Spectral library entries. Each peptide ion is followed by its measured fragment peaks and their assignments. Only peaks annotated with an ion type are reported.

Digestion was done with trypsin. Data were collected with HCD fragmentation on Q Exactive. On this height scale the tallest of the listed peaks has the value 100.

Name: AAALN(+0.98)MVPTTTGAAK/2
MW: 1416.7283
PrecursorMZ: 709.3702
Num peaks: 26
104.053 3 immonium M
115.087 5 a2
129.102 9 y1-18
130.087 2 y1-17
143.082 20 b2
147.113 6 y1
201.123 4 y2-17
214.119 41 b3
299.207 7 a4
300.157 10 ALN(+0.98) internal
327.203 5 b4
346.207 3 y4
360.160 4 LN(+0.98)M internal
371.194 4 AALN(+0.98) internal
424.218 4 b5-18
431.198 3 ALN(+0.98)M internal
442.229 7 b5
447.259 3 y5
529.262 4 PTTTGA internal
573.269 9 b6
672.340 4 b7
746.405 100 y8
845.474 20 y9
976.515 14 y10
1091.541 26 y11
1204.629 6 y12
Estimated confidence: secure, 99%

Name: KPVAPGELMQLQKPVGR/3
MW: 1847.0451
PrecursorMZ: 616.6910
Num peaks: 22
175.119 40 y1
226.154 15 b2
307.213 16 b3-18
325.223 9 b3
396.261 30 b4
428.261 65 y4
528.798 9 y9^2
556.356 28 y5
573.990 18 y16^3
610.687 24 precursor-18^3
611.016 44 precursor-17^3
679.376 11 b7
684.418 30 y6
726.903 100 y13^2
762.426 46 y14^2
792.461 17 b8
811.955 16 y15^2
860.485 33 y16^2
923.491 13 b9
925.568 16 y8
1051.564 9 b10
1452.799 8 y13
Estimated confidence: secure, 99%

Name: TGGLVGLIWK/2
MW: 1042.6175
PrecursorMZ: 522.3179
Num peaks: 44
74.061 53 a1
84.081 7 immonium K-17
86.097 100 immonium L/I
87.056 2 GG-28 internal
115.051 3 GG internal
129.103 9 y1-18
130.086 8 y1-17
131.082 33 a2
143.118 15 GL-28 internal
147.113 19 y1
159.077 61 b2
159.092 12 immonium W
171.113 8 GL internal
185.165 4 LV-28 internal
198.088 6 b3-18
213.160 3 LV internal
216.098 91 b3
228.134 9 GGL internal
270.181 8 GLV internal
284.197 10 GLI internal
300.171 3 IW internal
301.187 48 a4
311.171 6 b4-18
315.183 5 y2-18
316.165 5 y2-17
327.202 5 GGLV internal
329.182 33 b4
333.192 57 y2
358.229 3 y6^2
400.255 7 a5
410.240 5 b5-18
428.250 7 b5
446.277 17 y3
467.260 2 b6-18
470.274 4 GLIW internal
513.310 6 precursor-18^2
541.346 2 y4-18
559.358 7 y4
598.359 4 b7
616.382 72 y5
715.451 78 y6
828.534 11 y7
885.555 34 y8
942.577 22 y9
Estimated confidence: secure, 99%